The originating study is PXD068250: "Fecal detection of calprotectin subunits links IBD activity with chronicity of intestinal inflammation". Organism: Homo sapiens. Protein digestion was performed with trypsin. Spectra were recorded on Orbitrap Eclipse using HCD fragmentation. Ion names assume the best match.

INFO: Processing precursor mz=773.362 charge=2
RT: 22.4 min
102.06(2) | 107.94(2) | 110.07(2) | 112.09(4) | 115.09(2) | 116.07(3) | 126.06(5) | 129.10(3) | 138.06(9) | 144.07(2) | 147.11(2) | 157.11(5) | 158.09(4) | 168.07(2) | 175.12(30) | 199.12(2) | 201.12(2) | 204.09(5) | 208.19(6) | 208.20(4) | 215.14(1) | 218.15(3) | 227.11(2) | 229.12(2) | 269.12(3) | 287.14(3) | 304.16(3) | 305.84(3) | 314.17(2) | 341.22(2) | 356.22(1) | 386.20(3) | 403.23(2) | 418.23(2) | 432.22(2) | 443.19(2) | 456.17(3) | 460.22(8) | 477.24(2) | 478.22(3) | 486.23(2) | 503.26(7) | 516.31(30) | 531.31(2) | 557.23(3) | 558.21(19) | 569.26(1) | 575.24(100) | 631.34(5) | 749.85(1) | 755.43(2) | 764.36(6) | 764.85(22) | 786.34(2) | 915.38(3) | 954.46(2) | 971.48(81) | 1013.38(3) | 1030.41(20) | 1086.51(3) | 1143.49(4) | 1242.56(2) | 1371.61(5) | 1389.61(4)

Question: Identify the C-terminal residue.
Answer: R = arginine.

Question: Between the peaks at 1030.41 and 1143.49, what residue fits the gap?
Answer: Difference 113.08, in line with leucine or isoleucine (L/I) (residue mass 113.08).

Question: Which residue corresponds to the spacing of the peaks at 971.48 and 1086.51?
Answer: Subtraction gives 115.03, which matches the residue mass of aspartate (D) (115.03).

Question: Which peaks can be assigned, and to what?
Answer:
  175.12 y1 +R
  304.16 y2 +E
  403.23 y3 +V
  516.31 y4 +I
  631.34 y5 +D
  971.48 y8 +PNE
  1086.51 y9 +D
  1389.61 y12 +SSE
  460.22 b4
  575.24 b5 +D
  786.34 b7 +PN
  915.38 b8 +E
  1030.41 b9 +D
  1143.49 b10 +I
  1242.56 b11 +V
  1371.61 b12 +E
  157.11 y1-H2O
  158.09 y1-NH3
  287.14 y2-NH3
  386.20 y3-NH3
  954.46 y8-NH3
  477.24 y8-H2O²⁺
  227.11 b2-NH3
  443.19 b4-NH3
  557.23 b5-H2O
  558.21 b5-NH3
  1013.38 b9-NH3
  432.22 a4
  764.36 precursor-H2O²⁺
  764.85 precursor-NH3²⁺
  201.12 internal DI-CO
  229.12 internal DI
  456.17 internal EDPN
  569.26 internal PNEDI
  102.06 Imm-E
  112.09 Imm-R-NH3

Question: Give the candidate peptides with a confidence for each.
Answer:
1) RSSEDPNEDIVER - very high, 99%